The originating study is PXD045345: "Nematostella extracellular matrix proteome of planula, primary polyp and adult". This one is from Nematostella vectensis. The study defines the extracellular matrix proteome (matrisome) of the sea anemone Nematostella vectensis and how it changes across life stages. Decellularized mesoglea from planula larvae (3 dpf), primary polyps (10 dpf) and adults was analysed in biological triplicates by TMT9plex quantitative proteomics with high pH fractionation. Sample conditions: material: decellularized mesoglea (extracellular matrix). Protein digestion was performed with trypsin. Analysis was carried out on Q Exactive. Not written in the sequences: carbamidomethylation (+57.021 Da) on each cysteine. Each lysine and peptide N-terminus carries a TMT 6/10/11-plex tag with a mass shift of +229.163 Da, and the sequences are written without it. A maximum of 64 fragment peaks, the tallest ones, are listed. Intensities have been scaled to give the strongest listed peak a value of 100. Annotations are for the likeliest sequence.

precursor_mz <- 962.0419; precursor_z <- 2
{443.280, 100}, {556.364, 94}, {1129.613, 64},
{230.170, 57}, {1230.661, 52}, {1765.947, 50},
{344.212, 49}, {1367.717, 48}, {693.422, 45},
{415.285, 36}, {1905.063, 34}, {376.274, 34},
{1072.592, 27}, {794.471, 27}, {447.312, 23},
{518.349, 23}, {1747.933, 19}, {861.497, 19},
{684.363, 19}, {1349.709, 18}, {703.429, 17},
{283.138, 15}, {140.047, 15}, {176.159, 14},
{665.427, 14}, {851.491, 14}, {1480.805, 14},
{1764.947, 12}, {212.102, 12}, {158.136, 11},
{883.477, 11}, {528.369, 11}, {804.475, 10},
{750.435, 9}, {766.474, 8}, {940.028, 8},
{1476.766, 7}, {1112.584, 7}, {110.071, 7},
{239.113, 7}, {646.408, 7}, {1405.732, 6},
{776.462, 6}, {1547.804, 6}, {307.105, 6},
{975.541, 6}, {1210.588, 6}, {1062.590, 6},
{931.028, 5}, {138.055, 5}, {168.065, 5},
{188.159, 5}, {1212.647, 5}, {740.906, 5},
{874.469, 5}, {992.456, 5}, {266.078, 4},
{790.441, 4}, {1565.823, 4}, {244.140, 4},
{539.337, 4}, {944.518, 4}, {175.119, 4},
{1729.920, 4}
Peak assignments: 443.28 -> b(2) | 556.36 -> b(3) | 1129.61 -> y(10) | 230.17 -> intact tag | 1230.66 -> y(11) | 344.21 -> b(1) | 1367.72 -> y(12) | 693.42 -> b(4) | 415.29 -> a(2) | 376.27 -> y(1) | 1072.59 -> y(9) | 794.47 -> b(5) | 447.31 -> y(2) | 518.35 -> y(3) | 861.50 -> y(7) | 684.36 -> y(12)^2+ | 1349.71 -> y(12)-H2O | 703.43 -> y(5) | 665.43 -> a(4) | 851.49 -> b(6) | 1480.81 -> y(13) | 212.10 -> internal PN | 528.37 -> a(3) | 804.48 -> y(6) | 766.47 -> a(5) | 1476.77 -> b(13) | 1112.58 -> y(10)-NH3 | 110.07 -> immonium H | 239.11 -> internal HT | 646.41 -> y(4) | 1405.73 -> b(12) | 776.46 -> b(5)-H2O | 1547.80 -> b(14) | 975.54 -> y(8) | 1062.59 -> b(8) | 1212.65 -> y(11)-H2O | 740.91 -> y(13)^2+ | 790.44 -> y(14)^2+ | 539.34 -> b(3)-NH3
Possible sequences:
#1 NVIHTGPNGTGQAAK 0.99
Chemical formula: C77[13C]8H141N23[15N]2O25
Precursor error: -2.4 ppm
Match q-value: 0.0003
From protein: 3-hydroxyisobutyrate dehydrogenase (NEMVEDRAFT_v1g178116, A7RHX8)
Precursor neutral mass: 1922.069 Da
Order taken from the database: none